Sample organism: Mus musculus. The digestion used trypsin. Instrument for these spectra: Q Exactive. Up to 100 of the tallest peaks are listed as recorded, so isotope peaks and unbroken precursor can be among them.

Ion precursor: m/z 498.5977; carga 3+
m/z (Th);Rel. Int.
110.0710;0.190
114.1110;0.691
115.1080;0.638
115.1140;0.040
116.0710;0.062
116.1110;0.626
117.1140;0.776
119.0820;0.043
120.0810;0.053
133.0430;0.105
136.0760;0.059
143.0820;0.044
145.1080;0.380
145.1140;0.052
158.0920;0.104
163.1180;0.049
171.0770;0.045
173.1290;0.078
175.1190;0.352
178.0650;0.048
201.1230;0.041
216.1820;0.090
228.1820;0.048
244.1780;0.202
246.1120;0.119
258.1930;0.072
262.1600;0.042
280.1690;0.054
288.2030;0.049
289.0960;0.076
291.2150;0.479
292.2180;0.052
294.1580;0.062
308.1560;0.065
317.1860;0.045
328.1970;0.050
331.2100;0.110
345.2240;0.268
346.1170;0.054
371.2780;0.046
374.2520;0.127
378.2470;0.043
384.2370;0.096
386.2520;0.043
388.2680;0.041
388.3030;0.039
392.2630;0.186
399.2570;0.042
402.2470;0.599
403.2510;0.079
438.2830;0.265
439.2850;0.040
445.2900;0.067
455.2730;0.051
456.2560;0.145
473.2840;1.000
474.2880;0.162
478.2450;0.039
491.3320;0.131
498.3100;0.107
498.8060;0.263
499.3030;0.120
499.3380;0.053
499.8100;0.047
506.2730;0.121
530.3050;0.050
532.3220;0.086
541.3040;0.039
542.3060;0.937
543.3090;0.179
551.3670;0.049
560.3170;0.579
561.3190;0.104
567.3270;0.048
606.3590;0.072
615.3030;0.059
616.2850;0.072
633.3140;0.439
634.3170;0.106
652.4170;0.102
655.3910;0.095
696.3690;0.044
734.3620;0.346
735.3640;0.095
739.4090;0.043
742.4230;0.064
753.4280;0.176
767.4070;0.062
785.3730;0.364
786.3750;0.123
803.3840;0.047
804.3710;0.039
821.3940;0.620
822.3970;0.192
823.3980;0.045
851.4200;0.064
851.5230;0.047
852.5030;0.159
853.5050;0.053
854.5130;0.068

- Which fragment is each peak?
  473.2840: b4, 542.3060: b5-H2O, 117.1140: reporter, 114.1110: reporter, 115.1080: reporter, 116.1110: reporter, 821.3940: y7, 402.2470: b3, 560.3170: b5, 633.3140: y5, 145.1080: whole tag, 175.1190: y1, 734.3620: y6, 345.2240: y3, 244.1780: b1, 822.3970: y7 isotope, 543.3090: b5-H2O isotope, 474.2880: b4 isotope, 456.2560: y4-NH3, 374.2520: a3, 331.2100: b2, 634.3170: y5 isotope, 133.0430: Imm-C(cam), 561.3190: b5 isotope, 158.0920: y1-NH3, 384.2370: b3-H2O, 655.3910: b6-H2O, 735.3640: y6 isotope, 216.1820: a1, 532.3220: a5, 403.2510: b3 isotope, 173.1290: internal SI-CO, 289.0960: internal C[Carbamidomethyl]Q, 616.2850: y5-NH3, 445.2900: a4, 742.4230: b7-H2O, 346.1170: internal C[Carbamidomethyl]QG, 455.2730: b4-H2O, 328.1970: y3-NH3, 288.2030: y2, 803.3840: y7-H2O, 823.3980: y7 2nd isotope, 143.0820: internal AA, 201.1230: internal SI, 115.1140: reporter, 804.3710: y7-NH3

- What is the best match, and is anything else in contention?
  [iTRAQ4plex]-VSAASISTC[Carbamidomethyl]QGLR (confidence 99%)

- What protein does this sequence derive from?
  Disintegrin and metalloproteinase domain-containing protein 28 (Adam28, Q9JLN6), residues 118 to 130.

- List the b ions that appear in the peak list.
  b1, b2, b3, b4 and b5.

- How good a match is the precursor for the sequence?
  Calculation gives m/z 498.6003, hence an error of -5.1 ppm.

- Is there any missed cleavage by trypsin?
  No.